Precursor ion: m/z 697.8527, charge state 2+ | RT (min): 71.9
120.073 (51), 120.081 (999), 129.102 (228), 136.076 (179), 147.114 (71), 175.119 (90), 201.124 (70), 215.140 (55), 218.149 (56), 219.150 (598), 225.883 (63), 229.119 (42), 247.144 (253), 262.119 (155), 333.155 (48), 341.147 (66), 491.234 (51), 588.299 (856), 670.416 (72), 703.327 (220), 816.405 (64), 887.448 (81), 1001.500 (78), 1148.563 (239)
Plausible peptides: {"FVFNALDPNETK": "low", "FVFNAIDPNETK": "low"}
Measured neutral mass: 1393.691 Da
Ions assigned for the leading candidate:
imm F 120.08
y1-H2O 129.10
y1 147.11
int LD-CO 201.12
a2 219.15
int LD 229.12
b2 247.14
int FN 262.12
int FNA 333.16
int PNE 341.15
b4-NH3 491.23
y5 588.30
y6 703.33
y7 816.41
y8 887.45
y9 1001.50
y10 1148.56

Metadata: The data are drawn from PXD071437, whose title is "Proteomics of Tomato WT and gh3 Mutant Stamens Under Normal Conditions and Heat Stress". Organism(s): Solanum lycopersicum. Experimental condition: strain: Micro-Tom; material: stamens from 10 mm floral buds. Cleaved with trypsin. Measured on Q Exactive.